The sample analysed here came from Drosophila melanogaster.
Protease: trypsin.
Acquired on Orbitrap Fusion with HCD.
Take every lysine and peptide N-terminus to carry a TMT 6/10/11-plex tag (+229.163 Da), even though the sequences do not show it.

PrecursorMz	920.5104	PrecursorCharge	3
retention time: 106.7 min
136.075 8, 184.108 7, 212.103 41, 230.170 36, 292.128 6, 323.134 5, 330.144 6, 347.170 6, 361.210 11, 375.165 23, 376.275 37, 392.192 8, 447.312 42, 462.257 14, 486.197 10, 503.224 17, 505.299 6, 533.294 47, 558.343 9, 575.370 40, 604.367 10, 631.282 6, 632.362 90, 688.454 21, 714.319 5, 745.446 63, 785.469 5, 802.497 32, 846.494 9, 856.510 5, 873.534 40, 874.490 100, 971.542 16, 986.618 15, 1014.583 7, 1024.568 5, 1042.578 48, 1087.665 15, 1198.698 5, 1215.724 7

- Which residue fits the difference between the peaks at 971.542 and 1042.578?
  The interval measures 71.036 and matches alanine (A), residue mass 71.037.

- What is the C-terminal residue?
  The residue is lysine (K).

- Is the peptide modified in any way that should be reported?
  No, none to report.

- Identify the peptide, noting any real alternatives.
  {"MTAVIEPAPNYQQTLANLQAK": "99%"}

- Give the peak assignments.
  {"376.275": "y1+", "447.312": "y2+", "575.370": "y3+", "688.454": "y4+", "802.497": "y5+", "873.534": "y6+", "986.618": "y7+", "1087.665": "y8+", "1215.724": "y9+", "361.210": "b1+", "462.257": "b2+", "533.294": "b3+", "632.362": "b4+", "745.446": "b5+", "874.490": "b6+", "971.542": "b7+", "1042.578": "b8+", "558.343": "y3-NH3+", "785.469": "y5-NH3+", "856.510": "y6-NH3+", "1198.698": "y9-NH3+", "1024.568": "b8-H2O+", "505.299": "a3+", "604.367": "a4+", "846.494": "a6+", "1014.583": "a8+", "184.108": "int. PN-CO", "212.103": "int. PN", "292.128": "int. YQ", "375.165": "int. PNY", "503.224": "int. PNYQ", "631.282": "int. PNYQQ", "136.075": "imm. Y", "230.170": "tag ion"}

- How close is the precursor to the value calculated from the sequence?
  Error in ppm: 0.0 (calculated m/z 920.5104).

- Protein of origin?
  RE09889p (hoe1, Q8IGX6), residues 602 to 622.